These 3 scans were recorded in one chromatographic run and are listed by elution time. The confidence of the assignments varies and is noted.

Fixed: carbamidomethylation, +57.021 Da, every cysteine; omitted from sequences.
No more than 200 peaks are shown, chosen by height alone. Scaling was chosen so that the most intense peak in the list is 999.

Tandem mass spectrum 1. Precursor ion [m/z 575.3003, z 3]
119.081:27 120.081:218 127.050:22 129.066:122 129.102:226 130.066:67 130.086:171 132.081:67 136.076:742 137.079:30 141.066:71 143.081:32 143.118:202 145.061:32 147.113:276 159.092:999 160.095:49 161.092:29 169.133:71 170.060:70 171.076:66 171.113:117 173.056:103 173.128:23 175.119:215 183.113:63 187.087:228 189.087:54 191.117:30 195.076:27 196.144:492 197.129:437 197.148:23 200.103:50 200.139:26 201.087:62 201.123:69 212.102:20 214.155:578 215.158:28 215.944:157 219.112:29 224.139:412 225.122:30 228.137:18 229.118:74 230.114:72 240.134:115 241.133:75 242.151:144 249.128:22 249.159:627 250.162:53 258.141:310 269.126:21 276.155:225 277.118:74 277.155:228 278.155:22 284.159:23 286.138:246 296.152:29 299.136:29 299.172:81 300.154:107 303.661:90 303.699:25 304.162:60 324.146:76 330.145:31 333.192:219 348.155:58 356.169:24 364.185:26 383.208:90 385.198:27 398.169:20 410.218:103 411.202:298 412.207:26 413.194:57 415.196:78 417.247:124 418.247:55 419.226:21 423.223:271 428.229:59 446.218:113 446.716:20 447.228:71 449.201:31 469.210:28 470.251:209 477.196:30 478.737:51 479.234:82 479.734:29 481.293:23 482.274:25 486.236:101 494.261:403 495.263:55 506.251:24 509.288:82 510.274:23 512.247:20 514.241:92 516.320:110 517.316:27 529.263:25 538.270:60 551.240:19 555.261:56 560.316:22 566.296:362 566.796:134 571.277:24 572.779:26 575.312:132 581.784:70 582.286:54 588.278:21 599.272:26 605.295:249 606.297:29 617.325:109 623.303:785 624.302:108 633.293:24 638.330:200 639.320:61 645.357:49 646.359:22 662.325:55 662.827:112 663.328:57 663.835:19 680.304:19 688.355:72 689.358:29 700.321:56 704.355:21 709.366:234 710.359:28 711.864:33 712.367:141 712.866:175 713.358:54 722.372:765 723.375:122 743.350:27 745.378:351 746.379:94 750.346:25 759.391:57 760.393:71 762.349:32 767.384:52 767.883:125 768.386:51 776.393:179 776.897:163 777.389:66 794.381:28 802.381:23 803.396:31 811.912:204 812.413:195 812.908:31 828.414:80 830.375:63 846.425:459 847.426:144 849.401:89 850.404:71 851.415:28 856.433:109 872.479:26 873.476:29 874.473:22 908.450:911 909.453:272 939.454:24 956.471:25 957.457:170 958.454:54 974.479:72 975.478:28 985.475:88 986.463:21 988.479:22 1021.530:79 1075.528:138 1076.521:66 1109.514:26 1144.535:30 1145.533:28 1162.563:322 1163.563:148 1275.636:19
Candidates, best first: unknown

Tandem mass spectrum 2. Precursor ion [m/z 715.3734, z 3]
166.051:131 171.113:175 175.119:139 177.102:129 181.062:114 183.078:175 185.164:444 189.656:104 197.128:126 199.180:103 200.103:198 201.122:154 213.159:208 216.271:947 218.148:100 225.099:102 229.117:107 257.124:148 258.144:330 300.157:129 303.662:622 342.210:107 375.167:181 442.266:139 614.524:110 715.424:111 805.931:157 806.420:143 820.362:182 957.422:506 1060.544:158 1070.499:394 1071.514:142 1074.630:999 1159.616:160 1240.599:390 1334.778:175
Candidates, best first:
1. ESGFISGLIAVLHDATEQEK	highly likely
Elemental formula: C94H150N24O33
Theoretical neutral mass: 2143.0797 Da
Source protein: histidine kinase (vicK, A0AAX1K2Z0)
Residues: 184-203
Annotated peaks: 820.362 y7, 957.422 y8, 1070.499 y9, 1240.599 y11, 805.931 y15(2+), 806.420 b16(2+), 258.144 y2-H2O

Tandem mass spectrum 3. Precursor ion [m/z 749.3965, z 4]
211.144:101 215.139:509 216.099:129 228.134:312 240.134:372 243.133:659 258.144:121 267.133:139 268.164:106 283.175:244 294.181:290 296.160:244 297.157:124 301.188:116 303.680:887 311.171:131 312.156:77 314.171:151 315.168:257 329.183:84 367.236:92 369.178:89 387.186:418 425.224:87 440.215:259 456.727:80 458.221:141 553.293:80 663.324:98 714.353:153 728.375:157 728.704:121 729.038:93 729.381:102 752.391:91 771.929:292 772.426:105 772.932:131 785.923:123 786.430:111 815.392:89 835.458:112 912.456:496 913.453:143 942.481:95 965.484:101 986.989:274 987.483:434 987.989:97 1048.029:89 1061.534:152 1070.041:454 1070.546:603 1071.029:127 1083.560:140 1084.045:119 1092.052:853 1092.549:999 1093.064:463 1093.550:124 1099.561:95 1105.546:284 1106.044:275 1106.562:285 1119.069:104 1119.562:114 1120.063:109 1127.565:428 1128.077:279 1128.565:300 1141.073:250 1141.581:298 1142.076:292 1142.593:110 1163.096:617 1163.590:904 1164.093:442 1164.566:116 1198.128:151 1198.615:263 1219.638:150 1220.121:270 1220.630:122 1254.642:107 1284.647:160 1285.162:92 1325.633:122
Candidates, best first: no confident match

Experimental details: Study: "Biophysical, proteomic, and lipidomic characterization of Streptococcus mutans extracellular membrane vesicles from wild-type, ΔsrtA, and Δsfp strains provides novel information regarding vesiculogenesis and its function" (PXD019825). Organism of origin: Streptococcus mutans serotype C. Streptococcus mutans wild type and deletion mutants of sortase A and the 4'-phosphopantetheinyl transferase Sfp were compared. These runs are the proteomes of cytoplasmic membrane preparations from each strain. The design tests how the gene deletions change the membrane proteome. The enzyme used for digestion was trypsin. Acquisition was done on Q Exactive HF.